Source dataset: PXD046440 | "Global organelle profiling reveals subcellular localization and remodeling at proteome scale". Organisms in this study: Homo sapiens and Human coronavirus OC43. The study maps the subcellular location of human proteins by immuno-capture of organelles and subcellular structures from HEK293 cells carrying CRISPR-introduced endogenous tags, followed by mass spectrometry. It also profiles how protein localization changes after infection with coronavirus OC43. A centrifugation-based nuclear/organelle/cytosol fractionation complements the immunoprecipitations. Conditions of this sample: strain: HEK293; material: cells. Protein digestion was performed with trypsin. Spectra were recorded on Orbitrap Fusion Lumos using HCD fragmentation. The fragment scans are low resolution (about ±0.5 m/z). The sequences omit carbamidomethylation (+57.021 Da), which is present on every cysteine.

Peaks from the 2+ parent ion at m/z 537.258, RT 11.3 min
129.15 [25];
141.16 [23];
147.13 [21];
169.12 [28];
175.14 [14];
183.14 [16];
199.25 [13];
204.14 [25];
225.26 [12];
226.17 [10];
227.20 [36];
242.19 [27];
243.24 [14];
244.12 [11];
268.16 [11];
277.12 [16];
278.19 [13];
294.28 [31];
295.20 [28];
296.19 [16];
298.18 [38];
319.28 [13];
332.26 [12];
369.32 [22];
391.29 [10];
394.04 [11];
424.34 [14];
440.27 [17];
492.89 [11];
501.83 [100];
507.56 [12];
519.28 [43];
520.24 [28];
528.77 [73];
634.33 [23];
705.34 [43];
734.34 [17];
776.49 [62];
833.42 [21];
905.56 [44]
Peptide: APEAAVSEDGK [confident]
Mods: none; Cleavages seen: 9 of 10; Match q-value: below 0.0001; Protein match: Neuron navigator 1 (NAV1, Q8NEY1); Position in protein: 188-198; Neutral mass: 1072.501 Da
Marked peaks:
* 147.13 = y1 +K
* 204.14 = y2 +G
* 319.28 = y3 +D
* 268.16 = y5++ +SE
* 634.33 = y6 +V
* 705.34 = y7 +A
* 776.49 = y8 +A
* 905.56 = y9 +E
* 501.83 = y10++ +P
* 169.12 = b2 +AP
* 298.18 = b3 +E
* 369.32 = b4 +A
* 440.27 = b5 +A
* 129.15 = y1-H2O
* 141.16 = a2